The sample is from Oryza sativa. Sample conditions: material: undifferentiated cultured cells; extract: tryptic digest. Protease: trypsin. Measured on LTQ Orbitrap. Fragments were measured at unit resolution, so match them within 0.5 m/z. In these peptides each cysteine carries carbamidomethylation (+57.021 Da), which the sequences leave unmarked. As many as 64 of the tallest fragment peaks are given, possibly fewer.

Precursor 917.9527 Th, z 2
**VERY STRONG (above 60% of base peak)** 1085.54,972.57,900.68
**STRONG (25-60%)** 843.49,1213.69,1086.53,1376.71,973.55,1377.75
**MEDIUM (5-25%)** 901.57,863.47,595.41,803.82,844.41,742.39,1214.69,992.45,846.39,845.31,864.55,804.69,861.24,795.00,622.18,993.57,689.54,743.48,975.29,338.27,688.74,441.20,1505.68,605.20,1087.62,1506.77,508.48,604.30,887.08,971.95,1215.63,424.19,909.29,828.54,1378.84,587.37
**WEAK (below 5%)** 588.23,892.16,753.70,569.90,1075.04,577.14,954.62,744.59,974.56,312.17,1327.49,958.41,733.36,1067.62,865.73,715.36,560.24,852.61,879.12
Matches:
#1 NNTEYKLETFSAVYR (prob. 99%)
Modified residues: none
Mass error: +0.6 ppm
Intensity explained: 72%
Backbone bonds with an ion: 12 of 14
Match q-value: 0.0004
Measured neutral mass: 1833.891 Da
Identified fragments:
ion	m/z
b3-H2O	312.17
y2	338.27
b4-H2O	441.20
y5	595.41
b5-H2O	604.30
b5-NH3	605.20
b5	622.18
b6-NH3	733.36
y6	742.39
y6 M+1	743.48
y13-H2O++	795.00
y13++	803.82
y7	843.49
y7 M+1	844.41
b7-NH3	846.39
y14++	861.24
b7	863.47
b7 M+1	864.55
y8-H2O	954.62
y8	972.57
y8 M+1	973.55
b8	992.45
b8 M+1	993.57
y9-H2O	1067.62
y9	1085.54
y9 M+1	1086.53
y10	1213.69
y10 M+1	1214.69
b11	1327.49
y11	1376.71
y11 M+1	1377.75
y12	1505.68
y12 M+1	1506.77